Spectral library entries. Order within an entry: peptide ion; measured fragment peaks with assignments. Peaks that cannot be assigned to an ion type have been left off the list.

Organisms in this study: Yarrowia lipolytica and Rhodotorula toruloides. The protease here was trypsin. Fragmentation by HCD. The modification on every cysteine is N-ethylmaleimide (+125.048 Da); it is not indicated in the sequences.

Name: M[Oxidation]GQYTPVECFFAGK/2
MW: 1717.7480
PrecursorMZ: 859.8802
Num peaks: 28
120.080 2 immonium F
129.101 2 y1-H2O
204.133 6 y2
205.063 7 b2
269.123 5 b3-CH4SO
275.171 7 y3
316.096 9 b3-NH3
326.173 3 int(PVE)
333.121 37 b3
422.240 6 y4
432.190 3 b4-CH4SO
468.190 3 a4
496.185 10 b4
561.766 8 y9++
569.315 3 y5
579.222 11 b5-H2O
597.235 7 b5
748.842 3 y12-H2O++
797.359 5 y6
850.878 11 precursor-H2O++
851.370 5 precursor-NH3++
926.404 9 y7
1025.482 5 y8
1104.513 3 y9-H2O
1122.527 100 y9
1223.576 34 y10
1386.641 34 y11
1571.701 3 y13
Chance of being right: 99%

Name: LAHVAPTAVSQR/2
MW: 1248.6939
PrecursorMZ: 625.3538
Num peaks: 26
110.071 14 immonium H
175.118 2 y1
209.103 4 int(AH)
209.139 7 int(HV-CO)
237.134 12 int(HV)
304.177 4 b3-H2O
308.171 7 int(AHV)
322.187 53 b3
379.209 3 int(AHVA)
390.210 2 y3
393.261 8 a4
421.255 29 b4
464.298 5 a5
489.277 1 y4
492.293 29 b5
533.293 56 y10++
568.812 10 y11++
616.350 3 precursor-H2O++
661.361 1 y6
741.390 2 y7-NH3
758.414 84 y7
812.426 1 y8-NH3
829.451 100 y8
860.495 1 b9
928.519 47 y9
1065.579 3 y10
Chance of being right: 99%

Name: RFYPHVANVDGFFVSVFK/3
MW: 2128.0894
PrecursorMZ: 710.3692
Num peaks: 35
110.071 9 immonium H
120.080 16 immonium F
129.101 7 y1-H2O
136.075 6 immonium Y
147.112 8 y1
197.127 8 y3++
294.182 13 y2
304.173 6 b2
351.180 100 b5++
400.714 49 b6++
436.233 38 b7++
467.241 15 b3
480.282 12 y4
493.256 54 b8++
542.790 31 b9++
564.287 9 b4
600.304 30 b10++
628.814 15 b11++
701.351 39 b5
702.346 20 b12++
704.373 9 precursor-H2O+++
704.698 24 precursor-NH3+++
726.415 8 y6
775.876 12 b13++
800.427 15 b6
825.420 11 b14++
859.931 25 b15-H2O++
868.929 15 b15++
909.472 8 b16-H2O++
930.506 27 y8
1045.540 48 y9
1144.604 18 y10
1258.649 30 y11
1329.685 38 y12
1428.747 11 y13
Chance of being right: 99%